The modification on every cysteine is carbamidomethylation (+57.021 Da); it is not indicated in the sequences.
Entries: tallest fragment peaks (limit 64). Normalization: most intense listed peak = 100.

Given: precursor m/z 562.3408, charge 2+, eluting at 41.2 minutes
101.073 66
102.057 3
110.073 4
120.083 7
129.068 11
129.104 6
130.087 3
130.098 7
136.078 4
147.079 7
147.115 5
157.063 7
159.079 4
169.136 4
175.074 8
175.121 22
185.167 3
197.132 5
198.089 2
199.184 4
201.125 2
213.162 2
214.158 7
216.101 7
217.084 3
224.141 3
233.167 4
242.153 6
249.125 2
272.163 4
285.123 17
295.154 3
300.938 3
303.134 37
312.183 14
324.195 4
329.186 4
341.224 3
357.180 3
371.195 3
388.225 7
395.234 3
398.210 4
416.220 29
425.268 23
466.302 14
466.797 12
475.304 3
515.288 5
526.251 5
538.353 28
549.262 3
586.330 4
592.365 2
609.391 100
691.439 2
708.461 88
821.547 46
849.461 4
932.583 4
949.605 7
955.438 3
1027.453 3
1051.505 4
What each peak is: 101.07 [imm Q], 110.07 [imm H], 147.08 [a2], 157.06 [b2-H2O], 175.07 [b2], 175.12 [y1], 185.17 [int. LV-CO], 198.09 [int. SQ-H2O], 213.16 [int. LV], 214.16 [int. QL-CO], 216.10 [int. SQ], 242.15 [int. QL], 285.12 [b3-H2O], 295.15 [y2-NH3], 303.13 [b3], 312.18 [y2], 329.19 [int. SQL], 341.22 [int. QLV], 388.23 [a4], 398.21 [b4-H2O], 416.22 [b4], 425.27 [y3], 466.80 [y8-NH3++], 475.30 [y8++], 515.29 [b5], 538.35 [y4], 586.33 [b6], 592.37 [y5-NH3], 609.39 [y5], 691.44 [y6-NH3], 708.46 [y6], 821.55 [y7], 932.58 [y8-NH3], 949.61 [y8]
Proposed sequence: SSQLVAIIHR (confident, 99%)
Chemical formula: C49H86N16O14; Calculated monoisotopic mass: 1122.6509 Da; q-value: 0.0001; From protein: YkuJ family protein (RAK27_07410, A0AAW9JXX5); Observed mass: 1122.667 Da

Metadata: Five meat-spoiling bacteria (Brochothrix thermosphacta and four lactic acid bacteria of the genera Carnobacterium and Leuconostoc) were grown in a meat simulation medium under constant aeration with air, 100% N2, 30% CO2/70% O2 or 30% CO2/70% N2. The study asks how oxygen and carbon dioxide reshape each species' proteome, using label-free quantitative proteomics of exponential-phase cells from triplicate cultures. The sample: material: bacterial cells; medium: meat simulation medium; time: exponential growth phase. Protease for the digest: trypsin. Recorded with HCD fragmentation (instrument: Q Exactive HF-X).